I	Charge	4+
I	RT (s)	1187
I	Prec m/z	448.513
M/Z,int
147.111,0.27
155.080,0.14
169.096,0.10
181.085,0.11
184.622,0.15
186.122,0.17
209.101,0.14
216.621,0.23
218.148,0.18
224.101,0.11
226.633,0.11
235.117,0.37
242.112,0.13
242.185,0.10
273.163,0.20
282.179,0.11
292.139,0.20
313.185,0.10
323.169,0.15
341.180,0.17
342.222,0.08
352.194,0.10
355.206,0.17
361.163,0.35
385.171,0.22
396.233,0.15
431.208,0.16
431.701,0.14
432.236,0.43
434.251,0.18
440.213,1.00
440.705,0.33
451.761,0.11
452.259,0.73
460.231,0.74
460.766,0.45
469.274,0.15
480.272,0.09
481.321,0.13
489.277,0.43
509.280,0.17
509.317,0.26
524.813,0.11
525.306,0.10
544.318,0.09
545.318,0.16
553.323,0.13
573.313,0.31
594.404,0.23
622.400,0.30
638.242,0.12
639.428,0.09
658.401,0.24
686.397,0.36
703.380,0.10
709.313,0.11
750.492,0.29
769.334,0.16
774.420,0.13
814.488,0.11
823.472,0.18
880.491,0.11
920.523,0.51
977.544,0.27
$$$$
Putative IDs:
- RGM[Oxidation]VIIKPGSVK[Carbamidomethyl]PHAK [0.70]
Peaks accounted for: y1 147.111 | y2 218.148 | y3 355.206 | y4 452.259 | y4++ 226.633 | y7 823.472 | y8 880.491 | y9 977.544 | y9++ 489.277 | y10++ 553.323 | b3 361.163 | b3++ 181.085 | b4 460.231 | b5 573.313 | b6 686.397 | b7 814.488 | b14+++ 525.306 | y4-H2O 434.251 | y8-NH3++ 432.236 | y9-H2O++ 480.272 | y10-H2O++ 544.318 | b4-CH4SO 396.233 | b5-CH4SO 509.317 | b6-CH4SO 622.400 | b7-CH4SO 750.492 | a5 545.318 | a6 658.401 | int PGS-H2O 224.101 | int PGS 242.112 | int PGSV 341.180 | int SVK[Carbamidomethyl]P 469.274

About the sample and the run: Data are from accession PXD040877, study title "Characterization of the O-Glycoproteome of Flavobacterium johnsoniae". Sample: Flavobacterium johnsoniae UW101. Experimental condition: strain: UW101; material: soluble fraction; extract: SDS-PAGE gel bands, trypsin digest. Protein digestion was performed with trypsin. The spectra were recorded on Orbitrap Fusion Lumos.